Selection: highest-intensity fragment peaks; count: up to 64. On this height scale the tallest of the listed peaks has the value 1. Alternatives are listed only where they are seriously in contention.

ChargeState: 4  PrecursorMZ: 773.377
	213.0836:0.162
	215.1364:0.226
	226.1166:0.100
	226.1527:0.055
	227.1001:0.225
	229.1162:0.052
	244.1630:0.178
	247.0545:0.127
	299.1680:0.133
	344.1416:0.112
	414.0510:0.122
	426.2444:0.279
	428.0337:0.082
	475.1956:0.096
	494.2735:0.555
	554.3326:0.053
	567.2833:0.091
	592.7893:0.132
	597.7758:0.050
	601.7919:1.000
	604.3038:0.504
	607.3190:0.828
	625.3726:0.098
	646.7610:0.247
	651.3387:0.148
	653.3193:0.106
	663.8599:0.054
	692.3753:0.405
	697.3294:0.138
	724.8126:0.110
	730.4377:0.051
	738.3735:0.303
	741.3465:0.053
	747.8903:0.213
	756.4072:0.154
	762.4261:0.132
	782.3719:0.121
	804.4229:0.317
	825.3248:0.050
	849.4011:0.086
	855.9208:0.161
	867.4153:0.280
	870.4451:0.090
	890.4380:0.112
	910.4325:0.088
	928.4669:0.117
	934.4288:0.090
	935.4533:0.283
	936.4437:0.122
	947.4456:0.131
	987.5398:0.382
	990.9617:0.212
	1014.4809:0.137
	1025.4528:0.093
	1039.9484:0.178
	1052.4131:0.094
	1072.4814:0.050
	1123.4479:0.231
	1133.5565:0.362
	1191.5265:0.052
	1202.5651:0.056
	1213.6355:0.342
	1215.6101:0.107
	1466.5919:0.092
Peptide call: SS[+79.9663]PAWRSEAALDDLQGLPEPQHAKPGPR
Estimated probability: 65%
Alternative assignments: S[+79.9663]SPAWRSEAALDDLQGLPEPQHAKPGPR [15%]; SSPAWRS[+79.9663]EAALDDLQGLPEPQHAKPGPR [10%]
The doubt is over which residue is modified.
Precursor neutral mass: 3089.479 Da
Fragment ions for the first candidate:
	213.0836:0.162 ?
	215.1364:0.226 ?
	226.1166:0.100 ?
	226.1527:0.055 ?
	227.1001:0.225 ?
	229.1162:0.052 ?
	244.1630:0.178 ?
	247.0545:0.127 ?
	299.1680:0.133 int LQG
	344.1416:0.112 int LDD
	414.0510:0.122 ?
	426.2444:0.279 y4
	428.0337:0.082 ?
	475.1956:0.096 ?
	494.2735:0.555 y9^2+
	554.3326:0.053 y5
	567.2833:0.091 ?
	592.7893:0.132 ?
	597.7758:0.050 ?
	601.7919:1.000 ?
	604.3038:0.504 ?
	607.3190:0.828 y11^2+
	625.3726:0.098 y6
	646.7610:0.247 ?
	651.3387:0.148 ?
	653.3193:0.106 ?
	663.8599:0.054 y12^2+
	692.3753:0.405 y13^2+
	697.3294:0.138 ?
	724.8126:0.110 ?
	730.4377:0.051 ?
	738.3735:0.303 ?
	741.3465:0.053 b14-98^2+
	747.8903:0.213 y14-17^2+
	756.4072:0.154 y14^2+
	762.4261:0.132 y7
	782.3719:0.121 ?
	804.4229:0.317 y15-17^2+
	825.3248:0.050 ?
	849.4011:0.086 ?
	855.9208:0.161 ?
	867.4153:0.280 ?
	870.4451:0.090 y16^2+
	890.4380:0.112 b17-98^2+
	910.4325:0.088 ?
	928.4669:0.117 ?
	934.4288:0.090 ?
	935.4533:0.283 ?
	936.4437:0.122 ?
	947.4456:0.131 ?
	987.5398:0.382 y9
	990.9617:0.212 ?
	1014.4809:0.137 ?
	1025.4528:0.093 ?
	1039.9484:0.178 ?
	1052.4131:0.094 b9
	1072.4814:0.050 ?
	1123.4479:0.231 b10
	1133.5565:0.362 ?
	1191.5265:0.052 ?
	1202.5651:0.056 ?
	1213.6355:0.342 y11
	1215.6101:0.107 ?
	1466.5919:0.092 b13

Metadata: Organisms in this study: Macaca mulatta and Rattus norvegicus. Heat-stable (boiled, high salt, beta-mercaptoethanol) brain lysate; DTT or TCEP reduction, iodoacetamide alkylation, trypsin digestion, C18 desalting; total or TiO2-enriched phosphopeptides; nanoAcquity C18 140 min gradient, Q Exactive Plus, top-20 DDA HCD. The sample: material: dorsolateral prefrontal cortex; time: 25.3 years of age; age group: aged; extract: heat-stable fraction, TiO2 phosphopeptide enrichment. The enzyme used for digestion was trypsin.